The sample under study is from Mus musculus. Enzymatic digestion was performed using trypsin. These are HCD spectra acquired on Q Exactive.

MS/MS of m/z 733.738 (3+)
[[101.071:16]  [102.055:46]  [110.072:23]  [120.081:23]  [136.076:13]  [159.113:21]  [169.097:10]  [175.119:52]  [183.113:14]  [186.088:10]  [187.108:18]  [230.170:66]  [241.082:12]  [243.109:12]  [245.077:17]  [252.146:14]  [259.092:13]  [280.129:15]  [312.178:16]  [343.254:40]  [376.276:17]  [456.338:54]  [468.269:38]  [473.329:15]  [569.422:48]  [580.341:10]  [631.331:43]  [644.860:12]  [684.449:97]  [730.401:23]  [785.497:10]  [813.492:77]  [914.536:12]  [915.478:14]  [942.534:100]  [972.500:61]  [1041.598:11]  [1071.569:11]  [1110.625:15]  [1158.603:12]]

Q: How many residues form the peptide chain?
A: 18 residues.

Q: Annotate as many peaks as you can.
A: immonium Q at 101.07, immonium E at 102.06, immonium H at 110.07, immonium Y at 136.08, internal VS-CO at 159.11, internal VS-H2O at 169.10, y1 at 175.12, internal GQ at 186.09, internal VS at 187.11, whole tag at 230.17, internal EE-H2O at 241.08, internal GGQ at 243.11, internal DE at 245.08, internal EE at 259.09, y2 at 312.18, b1 at 343.25, b2 at 456.34, y4 at 468.27, b3 at 569.42, y5 at 631.33, b4 at 684.45, y6 at 730.40, a5 at 785.50, b5 at 813.49, a6 at 914.54, y8 at 915.48, b6 at 942.53, y9 at 972.50, b7 at 1041.60, y10 at 1071.57, b8-H2O at 1110.63, y11 at 1158.60

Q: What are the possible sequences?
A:
1. [TMT6plex]-LLLDEEVSVGGQVYGVHR | 99%

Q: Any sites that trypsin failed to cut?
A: There are none.

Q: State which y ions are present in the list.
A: y1, y2, y4, y5, y6, y8, y9, y10 and y11.